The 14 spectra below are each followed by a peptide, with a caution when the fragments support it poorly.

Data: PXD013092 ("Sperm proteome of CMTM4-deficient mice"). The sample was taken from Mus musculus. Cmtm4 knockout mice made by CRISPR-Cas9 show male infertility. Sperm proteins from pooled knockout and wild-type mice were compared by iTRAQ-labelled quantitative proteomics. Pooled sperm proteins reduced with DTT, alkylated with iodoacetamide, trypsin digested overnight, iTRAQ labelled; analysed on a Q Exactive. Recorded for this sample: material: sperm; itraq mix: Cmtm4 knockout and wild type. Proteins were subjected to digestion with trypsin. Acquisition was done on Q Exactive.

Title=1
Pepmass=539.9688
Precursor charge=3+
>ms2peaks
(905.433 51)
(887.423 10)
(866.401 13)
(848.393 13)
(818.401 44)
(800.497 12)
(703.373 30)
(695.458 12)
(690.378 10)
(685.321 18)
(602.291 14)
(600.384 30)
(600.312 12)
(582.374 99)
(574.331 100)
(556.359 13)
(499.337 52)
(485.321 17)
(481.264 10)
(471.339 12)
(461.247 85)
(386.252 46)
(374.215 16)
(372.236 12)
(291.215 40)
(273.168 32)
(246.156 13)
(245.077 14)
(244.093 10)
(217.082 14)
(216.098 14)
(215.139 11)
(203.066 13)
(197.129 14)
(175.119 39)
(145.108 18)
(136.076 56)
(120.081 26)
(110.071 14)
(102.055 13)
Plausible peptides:
  [iTRAQ4plex]-QLLTLSN[Deamidated]ELSQAR (99%)
Explained intensity: 74% | Bonds covered: 12 of 12 | Protein: Ezrin (Ezr, P26040) | Precursor neutral mass: 1616.885 Da | Order not shown by the fragments: none
Fragment assignments: 175.12: y1+, 246.16: y2+, 374.22: y3+, 461.25: y4+, 574.33: y5+, 703.37: y6+, 818.40: y7+, 905.43: y8+, 273.17: b1+, 386.25: b2+, 499.34: b3+, 600.38: b4+, 800.50: b6+, 887.42: y8-H2O+, 582.37: b4-H2O+, 695.46: b5-H2O+, 471.34: a3+, 197.13: int(LT-H2O), 203.07: int(SN[Deamidated]), 215.14: int(LT), 216.10: int(SQ), 217.08: int(N[Deamidated]E-CO), 245.08: int(N[Deamidated]E), 102.06: E immonium, 145.11: tag ion

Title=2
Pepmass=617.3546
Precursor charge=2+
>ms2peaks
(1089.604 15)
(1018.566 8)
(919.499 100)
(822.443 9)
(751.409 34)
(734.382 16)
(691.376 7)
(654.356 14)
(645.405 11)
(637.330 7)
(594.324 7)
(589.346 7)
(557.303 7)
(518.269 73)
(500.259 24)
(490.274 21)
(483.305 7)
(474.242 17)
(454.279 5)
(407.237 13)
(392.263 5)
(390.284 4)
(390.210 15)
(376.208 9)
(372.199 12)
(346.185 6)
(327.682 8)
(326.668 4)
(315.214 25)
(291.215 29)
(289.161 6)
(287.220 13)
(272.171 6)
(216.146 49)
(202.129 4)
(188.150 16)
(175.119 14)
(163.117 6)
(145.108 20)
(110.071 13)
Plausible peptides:
  [iTRAQ4plex]-AVPAPPPTSPR (99%)
Explained intensity: 55% | Bonds covered: 8 of 10 | Protein: Serine protease HTRA2, mitochondrial (Htra2, Q9JIY5) | Precursor neutral mass: 1232.695 Da | Order not shown by the fragments: P7-S9
Fragment assignments: 175.12: y1+, 272.17: y2+, 557.30: y5+, 654.36: y6+, 327.68: y6++, 751.41: y7+, 376.21: y7++, 822.44: y8+, 919.50: y9+, 1018.57: y10+, 216.15: b1+, 315.21: b2+, 483.31: b4+, 637.33: y6-NH3+, 734.38: y7-NH3+, 188.15: a1+, 287.22: a2+, 145.11: tag ion

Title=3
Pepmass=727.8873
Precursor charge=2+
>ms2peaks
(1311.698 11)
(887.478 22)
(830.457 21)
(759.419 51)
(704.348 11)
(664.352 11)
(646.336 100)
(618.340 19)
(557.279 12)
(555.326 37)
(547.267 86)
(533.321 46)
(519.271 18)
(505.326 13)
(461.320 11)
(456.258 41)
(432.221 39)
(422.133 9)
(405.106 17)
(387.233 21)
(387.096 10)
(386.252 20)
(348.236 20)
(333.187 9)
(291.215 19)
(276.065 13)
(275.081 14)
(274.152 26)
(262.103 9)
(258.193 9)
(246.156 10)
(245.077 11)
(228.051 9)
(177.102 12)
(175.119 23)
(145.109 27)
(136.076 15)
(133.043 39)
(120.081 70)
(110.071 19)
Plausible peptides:
  [iTRAQ4plex]-ATDIMDAMLGK[iTRAQ4plex] selected as M+1 (45%)
Precursor neutral mass: 1453.760 Da (M+1 peak)
Fragment assignments: 291.22: y1+, 348.24: y2+, 461.32: y3+, 432.22: b3+, 145.11: tag ion

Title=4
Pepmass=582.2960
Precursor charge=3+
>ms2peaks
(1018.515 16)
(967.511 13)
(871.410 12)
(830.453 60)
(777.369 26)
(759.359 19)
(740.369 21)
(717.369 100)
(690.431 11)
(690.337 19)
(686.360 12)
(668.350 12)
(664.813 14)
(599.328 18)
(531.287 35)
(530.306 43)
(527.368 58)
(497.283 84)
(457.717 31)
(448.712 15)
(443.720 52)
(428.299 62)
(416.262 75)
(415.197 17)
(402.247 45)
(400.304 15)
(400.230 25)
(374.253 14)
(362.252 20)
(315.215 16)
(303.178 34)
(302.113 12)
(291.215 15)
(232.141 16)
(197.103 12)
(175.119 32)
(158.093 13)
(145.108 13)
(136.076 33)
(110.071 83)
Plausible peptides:
  [iTRAQ4plex]-SAVQC[Carbamidomethyl]SHLWDIAGR selected as M+1 (99%)
Explained intensity: 60% | Bonds covered: 11 of 13 | Protein: Coiled-coil domain-containing protein 183 (Ccdc183, A2AJB1) | Precursor neutral mass: 1743.866 Da (M+1 peak) | Order not shown by the fragments: I11-G13
Fragment assignments: 175.12: y1+, 416.26: y4+, 531.29: y5+, 717.37: y6+, 830.45: y7+, 967.51: y8+, 232.14: b1+, 303.18: b2+, 402.25: b3+, 530.31: b4+, 690.34: b5+, 777.37: b6+, 457.72: b7++, 664.81: b10++, 158.09: y1-NH3+, 759.36: b6-H2O+, 448.71: b7-H2O++, 374.25: a3+, 302.11: int(WD), 415.20: int(LWD), 110.07: H immonium, 145.11: tag ion

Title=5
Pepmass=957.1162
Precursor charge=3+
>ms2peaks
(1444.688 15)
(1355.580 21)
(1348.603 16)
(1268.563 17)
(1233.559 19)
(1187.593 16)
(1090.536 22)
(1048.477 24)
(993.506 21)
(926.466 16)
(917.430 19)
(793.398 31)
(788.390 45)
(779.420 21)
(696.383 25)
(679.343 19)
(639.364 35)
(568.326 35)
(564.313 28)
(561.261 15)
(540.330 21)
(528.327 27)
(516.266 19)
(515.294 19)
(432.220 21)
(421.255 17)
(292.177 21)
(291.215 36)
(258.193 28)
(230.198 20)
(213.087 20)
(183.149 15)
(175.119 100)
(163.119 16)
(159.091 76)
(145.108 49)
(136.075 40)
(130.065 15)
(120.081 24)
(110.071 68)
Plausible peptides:
  [iTRAQ4plex]-IYFAGTETATQWSGYMEGAVEAGER selected as M+1 (99%)
Explained intensity: 60% | Bonds covered: 14 of 24 | Protein: Amine oxidase [flavin-containing] A (Maoa, Q64133) | Precursor neutral mass: 2868.327 Da (M+1 peak) | Order not shown by the fragments: T6-E7, T8-W12, G14-Y15, G18-V20, A22-E24
Fragment assignments: 175.12: y1+, 432.22: y4+, 561.26: y5+, 788.39: y8+, 917.43: y9+, 1048.48: y10+, 1268.56: y12+, 1355.58: y13+, 258.19: b1+, 421.26: b2+, 568.33: b3+, 639.36: b4+, 696.38: b5+, 926.47: b7+, 779.42: b6-H2O+, 230.20: a1+, 540.33: a3+, 120.08: F immonium, 136.08: Y immonium, 159.09: W immonium, 145.11: tag ion

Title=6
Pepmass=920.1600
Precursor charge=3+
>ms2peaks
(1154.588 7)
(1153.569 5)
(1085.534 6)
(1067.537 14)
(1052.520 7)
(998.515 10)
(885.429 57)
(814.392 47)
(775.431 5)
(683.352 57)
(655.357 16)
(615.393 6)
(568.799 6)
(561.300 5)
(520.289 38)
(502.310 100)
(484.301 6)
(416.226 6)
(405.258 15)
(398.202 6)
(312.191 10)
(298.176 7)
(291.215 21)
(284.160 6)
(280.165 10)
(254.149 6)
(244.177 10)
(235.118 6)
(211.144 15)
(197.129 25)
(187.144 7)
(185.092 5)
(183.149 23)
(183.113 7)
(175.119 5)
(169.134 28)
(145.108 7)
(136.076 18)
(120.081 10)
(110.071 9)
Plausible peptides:
  [iTRAQ4plex]-VFEYMALSPVIPLTGGYC[Carbamidomethyl]IPNK[iTRAQ4plex] selected as M+1 (99%)
Explained intensity: 89% | Bonds covered: 14 of 21 | Protein: Mitochondrial potassium channel ATP-binding subunit (Abcb8, Q9CXJ4) | Precursor neutral mass: 2757.458 Da (M+1 peak) | Order not shown by the fragments: F2-E3, P9-L13, G15-Y17
Fragment assignments: 291.22: y1+, 405.26: y2+, 502.31: y3+, 615.39: y4+, 775.43: y5+, 1052.52: y8+, 1153.57: y9+, 244.18: b1+, 520.29: b3+, 683.35: b4+, 814.39: b5+, 885.43: b6+, 998.52: b7+, 1085.53: b8+, 484.30: y3-H2O+, 1067.54: b8-H2O+, 655.36: a4+, 169.13: int(PV-CO), 183.15: int(IP-CO), 185.09: int(SP), 197.13: int(PV), 211.14: int(IP), 280.17: int(LSP-H2O), 284.16: int(SPV), 298.18: int(LSP), 312.19: int(PLT), 120.08: F immonium, 136.08: Y immonium, 145.11: tag ion

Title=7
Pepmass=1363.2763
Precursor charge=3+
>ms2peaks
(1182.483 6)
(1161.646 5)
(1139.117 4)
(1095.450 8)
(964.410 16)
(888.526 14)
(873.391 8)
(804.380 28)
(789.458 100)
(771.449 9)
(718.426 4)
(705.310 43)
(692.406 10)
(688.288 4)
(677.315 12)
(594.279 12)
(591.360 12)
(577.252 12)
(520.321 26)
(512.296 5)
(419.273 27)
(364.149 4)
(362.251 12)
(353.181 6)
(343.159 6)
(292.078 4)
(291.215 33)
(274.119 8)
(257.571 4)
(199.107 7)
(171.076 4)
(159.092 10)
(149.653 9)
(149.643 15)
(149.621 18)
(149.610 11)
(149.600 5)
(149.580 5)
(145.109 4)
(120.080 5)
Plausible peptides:
  [iTRAQ4plex]-GTC[Carbamidomethyl]NQVC[Carbamidomethyl]MSQMC[Carbamidomethyl]TFDTLNDLC[Carbamidomethyl]GWSWVPTATGAK[iTRAQ4plex] selected as M+3 (85%)
Explained intensity: 80% | Bonds covered: 15 of 32 | Precursor neutral mass: 4086.807 Da (M+3 peak) | Order not shown by the fragments: G1-N4, Q10-W23, S24-W25
Fragment assignments: 291.22: y1+, 362.25: y2+, 419.27: y3+, 520.32: y4+, 591.36: y5+, 692.41: y6+, 789.46: y7+, 888.53: y8+, 1161.65: y10+, 577.25: b4+, 705.31: b5+, 804.38: b6+, 964.41: b7+, 1095.45: b8+, 1182.48: b9+, 771.45: y7-H2O+, 688.29: b5-NH3+, 677.32: a5+, 199.11: int(PT), 274.12: int(WS), 292.08: int(C[Carbamidomethyl]M), 343.16: int(LND), 364.15: int(TFD), 120.08: F immonium, 159.09: W immonium, 145.11: tag ion

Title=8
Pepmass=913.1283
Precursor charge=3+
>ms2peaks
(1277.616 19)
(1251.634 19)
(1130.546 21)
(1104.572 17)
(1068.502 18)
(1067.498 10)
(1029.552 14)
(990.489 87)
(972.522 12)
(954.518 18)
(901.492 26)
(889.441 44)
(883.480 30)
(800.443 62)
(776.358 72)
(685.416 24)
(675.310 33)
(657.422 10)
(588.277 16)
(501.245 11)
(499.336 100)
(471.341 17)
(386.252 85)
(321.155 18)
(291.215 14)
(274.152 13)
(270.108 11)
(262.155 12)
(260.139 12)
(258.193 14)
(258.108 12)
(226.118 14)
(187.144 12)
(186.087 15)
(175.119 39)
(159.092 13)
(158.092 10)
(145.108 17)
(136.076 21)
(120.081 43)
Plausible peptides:
  [iTRAQ4plex]-LQIWDTAGEERFRTITSSYYR selected as M+1 (90%)
Explained intensity: 80% | Bonds covered: 15 of 20 | Protein: small monomeric GTPase (Rab1a, Q3UB66) | Precursor neutral mass: 2736.363 Da (M+1 peak) | Order not shown by the fragments: E9-R13
Fragment assignments: 175.12: y1+, 501.25: y3+, 588.28: y4+, 675.31: y5+, 776.36: y6+, 889.44: y7+, 990.49: y8+, 258.19: b1+, 386.25: b2+, 499.34: b3+, 685.42: b4+, 800.44: b5+, 901.49: b6+, 972.52: b7+, 1029.55: b8+, 158.09: y1-NH3+, 321.16: y2-NH3+, 883.48: b6-H2O+, 954.52: b7-H2O+, 471.34: a3+, 657.42: a4+, 258.11: int(AGE), 120.08: F immonium, 136.08: Y immonium, 159.09: W immonium, 145.11: tag ion

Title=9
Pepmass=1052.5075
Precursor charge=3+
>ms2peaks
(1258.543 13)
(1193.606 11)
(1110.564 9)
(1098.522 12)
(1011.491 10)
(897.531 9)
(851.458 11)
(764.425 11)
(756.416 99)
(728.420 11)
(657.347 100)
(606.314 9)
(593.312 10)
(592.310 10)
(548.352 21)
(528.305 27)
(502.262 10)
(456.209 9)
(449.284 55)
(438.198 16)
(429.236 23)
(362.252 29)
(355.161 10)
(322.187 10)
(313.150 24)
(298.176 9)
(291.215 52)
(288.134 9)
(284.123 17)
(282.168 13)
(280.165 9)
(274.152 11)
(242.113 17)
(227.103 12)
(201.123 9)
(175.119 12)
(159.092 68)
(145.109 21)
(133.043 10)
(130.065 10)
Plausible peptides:
  [iTRAQ4plex]-HFVEVPEGATWAEVTVC[Carbamidomethyl]SC[Carbamidomethyl]SSEVSAK[iTRAQ4plex] selected as M+1 (99%)
Explained intensity: 81% | Bonds covered: 16 of 25 | Protein: Tripeptidyl-peptidase 2 (Tpp2, Q64514) | Precursor neutral mass: 3154.501 Da (M+1 peak) | Order not shown by the fragments: P6-A9, W11-V16, S21-E22
Fragment assignments: 291.22: y1+, 362.25: y2+, 449.28: y3+, 548.35: y4+, 764.43: y6+, 851.46: y7+, 1011.49: y8+, 1098.52: y9+, 1258.54: y10+, 282.17: b1+, 429.24: b2+, 528.31: b3+, 657.35: b4+, 756.42: b5+, 1110.56: b9+, 606.31: b10++, 1193.61: b10-H2O+, 728.42: a5+, 201.12: int(VT), 227.10: int(PE), 284.12: int(PEG), 288.13: int(TW), 355.16: int(PEGA), 456.21: int(PEGAT), 133.04: C(cam) immonium, 159.09: W immonium, 145.11: tag ion

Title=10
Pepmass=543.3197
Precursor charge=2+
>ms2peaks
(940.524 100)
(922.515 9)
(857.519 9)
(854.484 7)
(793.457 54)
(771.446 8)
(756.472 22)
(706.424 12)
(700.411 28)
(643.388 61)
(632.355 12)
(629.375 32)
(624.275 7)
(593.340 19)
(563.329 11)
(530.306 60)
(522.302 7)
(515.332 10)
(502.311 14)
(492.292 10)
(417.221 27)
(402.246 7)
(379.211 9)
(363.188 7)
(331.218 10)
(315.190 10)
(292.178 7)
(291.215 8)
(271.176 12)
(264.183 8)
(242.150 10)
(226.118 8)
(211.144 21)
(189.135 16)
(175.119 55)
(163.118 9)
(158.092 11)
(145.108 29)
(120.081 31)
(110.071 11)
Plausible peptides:
  [iTRAQ4plex]-FSLASFLR selected as M+1 (99%)
Explained intensity: 36% | Bonds covered: 5 of 7 | Protein: Cytoplasmic dynein 2 heavy chain 1 (Dync2h1, Q45VK7) | Precursor neutral mass: 1084.625 Da (M+1 peak) | Order not shown by the fragments: S5-L7
Fragment assignments: 175.12: y1+, 522.30: y4+, 593.34: y5+, 706.42: y6+, 793.46: y7+, 292.18: b1+, 379.21: b2+, 492.29: b3+, 563.33: b4+, 158.09: y1-NH3+, 271.18: y2-NH3+, 632.36: b5-H2O+, 264.18: a1+, 120.08: F immonium, 145.11: tag ion

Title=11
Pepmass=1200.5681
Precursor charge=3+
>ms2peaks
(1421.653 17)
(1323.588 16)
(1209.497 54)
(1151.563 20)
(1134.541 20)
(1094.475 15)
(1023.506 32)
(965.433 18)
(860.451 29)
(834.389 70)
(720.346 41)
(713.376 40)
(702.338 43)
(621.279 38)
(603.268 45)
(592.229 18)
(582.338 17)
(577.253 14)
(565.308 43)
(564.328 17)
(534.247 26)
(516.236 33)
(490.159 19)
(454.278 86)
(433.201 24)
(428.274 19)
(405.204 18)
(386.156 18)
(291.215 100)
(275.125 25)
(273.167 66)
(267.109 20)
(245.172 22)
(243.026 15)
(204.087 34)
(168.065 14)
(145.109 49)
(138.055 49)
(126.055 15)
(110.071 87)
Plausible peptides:
  [iTRAQ4plex]-QC[Carbamidomethyl]TSVNMEDLVIAHHEMGHIQYFMQYK[iTRAQ4plex] selected as M+2 (98%)
Explained intensity: 84% | Bonds covered: 17 of 26 | Protein: Angiotensin-converting enzyme (Ace, P09470) | Precursor neutral mass: 3598.682 Da (M+2 peak) | Order not shown by the fragments: L10-V11, I12-I20
Fragment assignments: 291.22: y1+, 454.28: y2+, 582.34: y3+, 713.38: y4+, 860.45: y5+, 1023.51: y6+, 1151.56: y7+, 273.17: b1+, 433.20: b2+, 534.25: b3+, 621.28: b4+, 720.35: b5+, 834.39: b6+, 965.43: b7+, 1094.48: b8+, 1209.50: b9+, 1421.65: b11+, 564.33: y3-H2O+, 565.31: y3-NH3+, 1134.54: y7-NH3+, 516.24: b3-H2O+, 603.27: b4-H2O+, 702.34: b5-H2O+, 245.17: a1+, 405.20: a2+, 267.11: int(HE), 275.13: int(HH), 490.16: int(NMED), 110.07: H immonium, 145.11: tag ion

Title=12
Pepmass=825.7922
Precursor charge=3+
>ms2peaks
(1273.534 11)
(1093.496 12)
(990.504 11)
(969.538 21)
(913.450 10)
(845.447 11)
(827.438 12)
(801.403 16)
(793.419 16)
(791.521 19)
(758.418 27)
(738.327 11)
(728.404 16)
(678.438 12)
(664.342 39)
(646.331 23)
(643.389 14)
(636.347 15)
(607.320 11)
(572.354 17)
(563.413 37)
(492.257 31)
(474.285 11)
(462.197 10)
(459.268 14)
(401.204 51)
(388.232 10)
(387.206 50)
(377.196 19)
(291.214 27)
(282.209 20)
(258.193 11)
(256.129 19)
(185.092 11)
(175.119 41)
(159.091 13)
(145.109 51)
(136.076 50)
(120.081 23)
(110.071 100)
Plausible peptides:
  [iTRAQ4plex]-LGGSLADSYLDEGFLLDK[iTRAQ4plex]K[iTRAQ4plex] selected as M+2 (99%)
Explained intensity: 39% | Bonds covered: 10 of 18 | Protein: T-complex protein 1 subunit beta (Cct2, P80314) | Precursor neutral mass: 2474.355 Da (M+2 peak) | Order not shown by the fragments: G2-S4, Y9-L15
Fragment assignments: 291.21: y1+, 563.41: y2+, 282.21: y2++, 678.44: y3+, 791.52: y4+, 258.19: b1+, 459.27: b4+, 572.35: b5+, 643.39: b6+, 758.42: b7+, 845.45: b8+, 827.44: b8-H2O+, 990.50: b9-H2O+, 120.08: F immonium, 136.08: Y immonium, 145.11: tag ion

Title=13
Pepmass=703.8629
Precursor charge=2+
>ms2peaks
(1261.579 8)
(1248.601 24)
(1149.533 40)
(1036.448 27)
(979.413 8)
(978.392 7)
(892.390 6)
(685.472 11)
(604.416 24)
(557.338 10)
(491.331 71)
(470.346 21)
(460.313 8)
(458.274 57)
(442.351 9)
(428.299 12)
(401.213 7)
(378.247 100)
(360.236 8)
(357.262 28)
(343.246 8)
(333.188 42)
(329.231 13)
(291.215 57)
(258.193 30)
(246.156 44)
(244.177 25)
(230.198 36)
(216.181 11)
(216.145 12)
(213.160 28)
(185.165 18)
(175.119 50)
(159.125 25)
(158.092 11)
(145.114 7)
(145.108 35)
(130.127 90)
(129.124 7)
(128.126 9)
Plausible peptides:
  [iTRAQ4plex]-IIGSGC[Carbamidomethyl]NLDSAR (75%)
Precursor neutral mass: 1405.711 Da
Fragment assignments: 175.12: y1+, 246.16: y2+, 333.19: y3+, 892.39: y8+, 1036.45: y10+, 1149.53: y11+, 258.19: b1+, 428.30: b3+, 158.09: y1-NH3+, 230.20: a1+, 145.11: tag ion

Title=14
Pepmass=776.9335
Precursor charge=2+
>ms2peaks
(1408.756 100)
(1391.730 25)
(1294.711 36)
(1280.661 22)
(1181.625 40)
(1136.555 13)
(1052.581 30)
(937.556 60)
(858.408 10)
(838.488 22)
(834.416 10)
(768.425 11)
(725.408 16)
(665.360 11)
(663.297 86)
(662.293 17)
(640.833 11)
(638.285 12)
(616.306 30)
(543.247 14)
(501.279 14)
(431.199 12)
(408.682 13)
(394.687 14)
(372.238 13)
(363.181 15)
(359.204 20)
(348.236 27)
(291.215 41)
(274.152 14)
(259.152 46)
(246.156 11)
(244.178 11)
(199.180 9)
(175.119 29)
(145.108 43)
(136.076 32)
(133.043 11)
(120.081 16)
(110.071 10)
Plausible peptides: not identified
Precursor neutral mass: 1551.852 Da